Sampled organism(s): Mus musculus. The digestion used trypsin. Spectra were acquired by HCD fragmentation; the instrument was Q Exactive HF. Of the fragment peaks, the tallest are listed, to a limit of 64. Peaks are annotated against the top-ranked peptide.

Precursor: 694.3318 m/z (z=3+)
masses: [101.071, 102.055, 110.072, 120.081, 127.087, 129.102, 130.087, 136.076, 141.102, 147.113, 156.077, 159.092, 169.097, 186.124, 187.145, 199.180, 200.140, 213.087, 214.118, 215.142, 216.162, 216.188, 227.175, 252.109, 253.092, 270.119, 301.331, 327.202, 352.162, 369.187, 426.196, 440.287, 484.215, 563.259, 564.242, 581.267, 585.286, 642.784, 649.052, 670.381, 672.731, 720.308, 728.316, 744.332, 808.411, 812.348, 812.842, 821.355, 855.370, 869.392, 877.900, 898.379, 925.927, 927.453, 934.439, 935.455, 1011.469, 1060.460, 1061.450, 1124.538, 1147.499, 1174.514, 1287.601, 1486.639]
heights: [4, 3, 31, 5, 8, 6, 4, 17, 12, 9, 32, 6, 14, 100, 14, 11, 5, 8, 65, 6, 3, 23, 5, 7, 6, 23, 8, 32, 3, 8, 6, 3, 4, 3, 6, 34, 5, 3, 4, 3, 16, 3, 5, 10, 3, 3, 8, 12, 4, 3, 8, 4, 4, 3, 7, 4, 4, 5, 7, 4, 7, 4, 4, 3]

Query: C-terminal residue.
H = histidine.

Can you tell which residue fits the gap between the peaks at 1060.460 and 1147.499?
Here the gap is 87.039, a match for serine (S) with its residue mass of 87.032.

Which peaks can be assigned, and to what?
| m/z | ion |
|---|---|
| 156.077 | y(1) +H |
| 270.119 | y(2) +N |
| 369.187 | y(3) +V |
| 484.215 | y(4) +D |
| 581.267 | y(5) +P |
| 744.332 | y(6) +Y |
| 1060.460 | y(9) +STQ |
| 1147.499 | y(10) +S |
| 642.784 | y(11)(2+) +H |
| 728.316 | y(13)(2+) +GN |
| 821.355 | y(14)(2+) +W |
| 877.900 | y(15)(2+) +I |
| 934.439 | y(16)(2+) +I |
| 214.118 | b(2) +NV |
| 327.202 | b(3) +I |
| 440.287 | b(4) +I |
| 252.109 | y(2)-H2O |
| 253.092 | y(2)-NH3 |
| 352.162 | y(3)-NH3 |
| 563.259 | y(5)-H2O |
| 564.242 | y(5)-NH3 |
| 855.370 | y(7)-NH3 |
| 812.348 | y(14)-H2O(2+) |
| 812.842 | y(14)-NH3(2+) |
| 925.927 | y(16)-NH3(2+) |
| 186.124 | a(2) |
| 199.180 | II-CO internal |
| 213.087 | PD internal |
| 227.175 | II internal |
| 426.196 | PDVN internal |
| 101.071 | imm(Q) |
| 110.072 | imm(H) |
| 136.076 | imm(Y) |
| 159.092 | imm(W) |

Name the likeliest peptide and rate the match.
NVIIWGNHSSTQYPDVNH - almost certain, 99%

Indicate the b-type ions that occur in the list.
b2, b3 and b4.

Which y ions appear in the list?
y1, y2, y3, y4, y5, y6, y9, y10, y11, y13, y14, y15 and y16.

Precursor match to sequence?
We calculate m/z 694.3327, so the error is -1.3 ppm.